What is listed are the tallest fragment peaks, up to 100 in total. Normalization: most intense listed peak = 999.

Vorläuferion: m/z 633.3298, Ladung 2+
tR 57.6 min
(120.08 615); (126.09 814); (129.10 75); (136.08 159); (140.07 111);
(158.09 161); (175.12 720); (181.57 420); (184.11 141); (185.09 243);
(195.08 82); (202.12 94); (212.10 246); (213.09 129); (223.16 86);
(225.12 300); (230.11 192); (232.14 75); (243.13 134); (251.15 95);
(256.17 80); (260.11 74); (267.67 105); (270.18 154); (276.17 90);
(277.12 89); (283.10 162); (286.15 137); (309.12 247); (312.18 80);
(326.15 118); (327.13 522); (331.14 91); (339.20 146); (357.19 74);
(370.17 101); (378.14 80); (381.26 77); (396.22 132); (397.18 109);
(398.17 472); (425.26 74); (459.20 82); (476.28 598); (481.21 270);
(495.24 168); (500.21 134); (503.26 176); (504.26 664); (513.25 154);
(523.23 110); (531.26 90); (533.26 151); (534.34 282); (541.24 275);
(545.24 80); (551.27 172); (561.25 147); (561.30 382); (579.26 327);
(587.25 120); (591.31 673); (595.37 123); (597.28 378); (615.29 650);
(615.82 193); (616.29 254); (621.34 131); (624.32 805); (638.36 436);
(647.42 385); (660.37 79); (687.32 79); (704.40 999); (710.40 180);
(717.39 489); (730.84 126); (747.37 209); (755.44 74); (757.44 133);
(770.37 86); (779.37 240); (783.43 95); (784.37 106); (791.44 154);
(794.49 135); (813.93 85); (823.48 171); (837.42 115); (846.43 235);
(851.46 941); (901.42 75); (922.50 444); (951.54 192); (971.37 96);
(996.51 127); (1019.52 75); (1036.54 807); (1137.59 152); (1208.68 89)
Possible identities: {"QTNAFLDSLTR": "99%"}
Modifications: none
Molecular formula: C54H88N16O19
Monoisotopic mass: 1264.6412 Da
Share of listed intensity explained: 39%
Backbone bonds with an ion: 9 of 10
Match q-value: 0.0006
From protein: Transcription regulatory protein SNF2 (SNF2, P22082)
Location: 685-695
Observed mass: 1264.645 Da
Residues the ladder does not order: S8-L9
What each peak is: 175.12 y_1, 276.17 y_2, 476.28 y_4, 591.31 y_5, 704.40 y_6, 851.46 y_7, 922.50 y_8, 1036.54 y_9, 1137.59 y_10, 230.11 b_2, 158.09 y_1-NH3, 1019.52 y_9-NH3, 212.10 b_2-H2O, 213.09 b_2-NH3, 326.15 b_3-H2O, 327.13 b_3-NH3, 397.18 b_4-H2O, 398.17 b_4-NH3, 545.24 b_5-NH3, 202.12 a_2, 624.32 parent-H2O^2, 120.08 imm(F)

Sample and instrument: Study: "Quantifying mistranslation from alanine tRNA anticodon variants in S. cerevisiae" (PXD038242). Sample organism: Saccharomyces cerevisiae. Recorded for this sample: material: cells; medium: medium lacking leucine and uracil. The proteins underwent trypsin digestion. Fragment spectra were generated by HCD and measured on Orbitrap Eclipse.